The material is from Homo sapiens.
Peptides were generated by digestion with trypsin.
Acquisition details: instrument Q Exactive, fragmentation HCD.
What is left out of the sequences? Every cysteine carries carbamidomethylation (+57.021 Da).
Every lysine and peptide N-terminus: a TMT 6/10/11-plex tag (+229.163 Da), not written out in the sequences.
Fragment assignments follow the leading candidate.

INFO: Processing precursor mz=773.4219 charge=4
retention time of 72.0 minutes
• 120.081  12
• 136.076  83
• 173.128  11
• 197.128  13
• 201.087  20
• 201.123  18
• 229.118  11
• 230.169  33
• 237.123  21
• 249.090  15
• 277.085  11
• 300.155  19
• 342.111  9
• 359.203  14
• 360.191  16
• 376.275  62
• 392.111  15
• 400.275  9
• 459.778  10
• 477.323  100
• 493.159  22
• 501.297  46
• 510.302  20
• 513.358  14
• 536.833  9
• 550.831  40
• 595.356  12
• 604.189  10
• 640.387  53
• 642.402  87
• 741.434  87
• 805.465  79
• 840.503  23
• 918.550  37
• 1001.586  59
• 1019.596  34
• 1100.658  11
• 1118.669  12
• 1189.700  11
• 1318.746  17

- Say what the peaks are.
  376.275 is y1+ +K; 477.323 is y2+ +T; 640.387 is y3+ +Y; 741.434 is y4+ +T; 840.503 is y5+ +V; 400.275 is b2+ +GI; 513.358 is b3+ +L; 642.402 is b4+ +E; 805.465 is b5+ +Y; 918.550 is b6+ +L; 1019.596 is b7+ +T; 1118.669 is b8+ +V; 1189.700 is b9+ +A; 1318.746 is b10+ +E; 1001.586 is b7-H2O+; 1100.658 is b8-H2O+; 173.128 is internal TV-CO; 201.087 is internal AE; 201.123 is internal TV; 229.118 is internal EV; 249.090 is internal TM(ox); 277.085 is internal M(ox)E; 300.155 is internal VAE; 392.111 is internal M(ox)ED; 493.159 is internal TM(ox)ED; 136.076 is imm Y; 230.169 is whole tag

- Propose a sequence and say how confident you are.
  1. GILEYLTVAEVVETM(ox)EDLVTYTK (confidence 0.99)

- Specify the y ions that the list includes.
  y1, y2, y3, y4 and y5.

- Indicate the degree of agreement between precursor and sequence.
  The computed m/z is 773.4198; the error is therefore +2.8 ppm.

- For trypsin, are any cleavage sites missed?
  No missed cleavages.